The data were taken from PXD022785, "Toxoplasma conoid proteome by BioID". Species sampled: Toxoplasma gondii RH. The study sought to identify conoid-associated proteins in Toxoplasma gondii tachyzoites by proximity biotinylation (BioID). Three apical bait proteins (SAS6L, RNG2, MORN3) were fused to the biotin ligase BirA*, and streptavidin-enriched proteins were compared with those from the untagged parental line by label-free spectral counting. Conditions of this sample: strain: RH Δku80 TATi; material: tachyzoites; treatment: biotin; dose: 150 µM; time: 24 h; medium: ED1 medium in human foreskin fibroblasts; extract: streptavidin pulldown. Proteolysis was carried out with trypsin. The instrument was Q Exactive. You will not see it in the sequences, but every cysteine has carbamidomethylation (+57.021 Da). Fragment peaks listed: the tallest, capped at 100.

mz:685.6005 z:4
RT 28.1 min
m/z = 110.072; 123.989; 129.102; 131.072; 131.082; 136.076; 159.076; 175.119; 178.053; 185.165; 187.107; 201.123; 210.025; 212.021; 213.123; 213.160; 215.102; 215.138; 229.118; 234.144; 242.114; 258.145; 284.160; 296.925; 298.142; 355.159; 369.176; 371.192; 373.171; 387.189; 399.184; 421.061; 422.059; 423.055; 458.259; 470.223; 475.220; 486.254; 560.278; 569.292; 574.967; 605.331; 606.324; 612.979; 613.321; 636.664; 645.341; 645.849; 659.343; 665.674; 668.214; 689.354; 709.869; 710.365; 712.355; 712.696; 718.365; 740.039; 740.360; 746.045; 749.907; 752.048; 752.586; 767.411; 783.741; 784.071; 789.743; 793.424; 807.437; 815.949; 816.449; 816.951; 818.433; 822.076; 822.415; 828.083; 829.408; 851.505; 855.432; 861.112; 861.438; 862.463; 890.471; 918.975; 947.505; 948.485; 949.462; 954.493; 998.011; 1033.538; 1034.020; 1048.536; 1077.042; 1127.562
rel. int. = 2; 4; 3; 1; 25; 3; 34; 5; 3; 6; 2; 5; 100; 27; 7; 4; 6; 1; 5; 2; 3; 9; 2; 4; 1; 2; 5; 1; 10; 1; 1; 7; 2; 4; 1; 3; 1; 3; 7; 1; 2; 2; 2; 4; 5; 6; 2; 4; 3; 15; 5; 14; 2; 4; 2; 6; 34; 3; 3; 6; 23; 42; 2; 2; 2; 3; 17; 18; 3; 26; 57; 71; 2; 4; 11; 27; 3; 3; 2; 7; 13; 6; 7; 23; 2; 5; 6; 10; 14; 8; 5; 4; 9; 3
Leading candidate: SAVDLTSASAGGHSPSGYSRPQQLPIR
Reliability: 99%
Molecular formula: C116H187N37O40; Theoretical neutral mass: 2738.3736 Da; Error: -0.3 ppm; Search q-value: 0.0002; Source protein: Uncharacterized protein (BN1205_066670, V4ZF76); Neutral mass: 2738.373 Da; Order taken from the database: S1-A2, P15-R20, P21-I26
Assignments: 752.048 (y22+++), 159.076 (b2), 718.365 (y21+++), 828.083 (y24+++), 131.082 (a2), 749.907 (y13++), 918.975 (y17++), 793.424 (y14++), 789.743 (y23+++), 665.674 (y19+++), 998.011 (y19++), 689.354 (y20+++), 954.493 (y18++), 373.171 (b4), 258.145 (b3), 1077.042 (y21++), 1033.538 (y20++), 861.112 (y25+++), 890.471 (y16++), 215.102 (internal-VD), 636.664 (y18+++), 175.119 (y1), 229.118 (internal-DL), 201.123 (internal-DL-CO), 612.979 (y17+++), 136.076 (immonium Y), 242.114 (internal-PSG), 486.254 (b5), 851.505 (y7), 1127.562 (y22++), 574.967 (y15+++), 110.072 (immonium H), 355.159 (b4-H2O), 187.107 (internal-VD-CO), 215.138 (internal-LT), 569.292 (b6-H2O), 458.259 (a5)